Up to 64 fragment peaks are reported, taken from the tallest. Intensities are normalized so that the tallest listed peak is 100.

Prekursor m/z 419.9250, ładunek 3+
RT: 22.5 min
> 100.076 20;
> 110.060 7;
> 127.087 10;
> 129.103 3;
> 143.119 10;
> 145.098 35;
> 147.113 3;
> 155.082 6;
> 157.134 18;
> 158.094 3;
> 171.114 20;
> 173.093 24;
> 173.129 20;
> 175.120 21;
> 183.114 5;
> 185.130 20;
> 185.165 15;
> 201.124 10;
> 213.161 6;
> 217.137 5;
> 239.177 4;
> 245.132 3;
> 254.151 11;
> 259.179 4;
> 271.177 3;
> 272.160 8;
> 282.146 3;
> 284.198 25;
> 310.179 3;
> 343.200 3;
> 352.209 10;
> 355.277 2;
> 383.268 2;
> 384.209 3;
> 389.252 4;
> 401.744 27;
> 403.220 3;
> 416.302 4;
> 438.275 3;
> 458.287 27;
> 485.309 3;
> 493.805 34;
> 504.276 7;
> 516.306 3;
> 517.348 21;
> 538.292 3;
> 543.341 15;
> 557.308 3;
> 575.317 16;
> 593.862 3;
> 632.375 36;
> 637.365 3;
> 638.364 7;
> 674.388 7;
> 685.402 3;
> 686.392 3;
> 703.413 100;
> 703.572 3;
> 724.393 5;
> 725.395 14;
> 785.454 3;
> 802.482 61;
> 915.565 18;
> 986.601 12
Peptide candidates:
* ATVALVADTLRK, probability 99%
Mods: none | Molecular formula: C55H100N16O17 | Error: +6.3 ppm | Share of listed intensity explained: 79% | Bonds covered: 10 of 11 | Organism: Nitratidesulfovibrio vulgaris | Observed mass: 1256.753 Da | Order not shown by the fragments: L10-R11
Fragment annotation: 147.113 (y1), 416.302 (y3), 517.348 (y4), 259.179 (y4 2+), 632.375 (y5), 703.413 (y6), 352.209 (y6 2+), 802.482 (y7), 401.744 (y7 2+), 915.565 (y8), 458.287 (y8 2+), 986.601 (y9), 493.805 (y9 2+), 543.341 (y10 2+), 593.862 (y11 2+), 173.093 (b2), 272.160 (b3), 343.200 (b4), 129.103 (y1-H2O), 685.402 (y6-H2O), 686.392 (y6-NH3), 785.454 (y7-NH3), 155.082 (b2-H2O), 254.151 (b3-H2O), 438.275 (b5-H2O), 145.098 (a2), 143.119 (internal-VA-CO), 157.134 (internal-AL-CO), 171.114 (internal-VA), 173.129 (internal-TV-CO), 183.114 (internal-TV-H2O), 185.130 (internal-AL), 185.165 (internal-LV-CO), 201.124 (internal-TV), 213.161 (internal-LV), 284.198 (internal-VAL), 383.268 (internal-VALV)

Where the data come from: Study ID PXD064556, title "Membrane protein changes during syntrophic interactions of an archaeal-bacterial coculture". The study's record names Nitratidesulfovibrio vulgaris str. Hildenborough and Methanococcus maripaludis S2. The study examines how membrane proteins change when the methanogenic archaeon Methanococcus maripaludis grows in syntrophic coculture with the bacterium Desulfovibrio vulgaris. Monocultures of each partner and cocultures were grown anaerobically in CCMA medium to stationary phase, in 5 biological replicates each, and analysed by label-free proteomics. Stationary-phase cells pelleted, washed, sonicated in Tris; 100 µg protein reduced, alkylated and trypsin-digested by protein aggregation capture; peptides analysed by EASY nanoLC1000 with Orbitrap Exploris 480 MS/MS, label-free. Sample conditions: material: whole cells; medium: CCMA medium, anaerobic, 37 °C; time: stationary phase. The peptides result from digestion with trypsin. Note that the data were acquired on Orbitrap Exploris 480 with HCD fragmentation.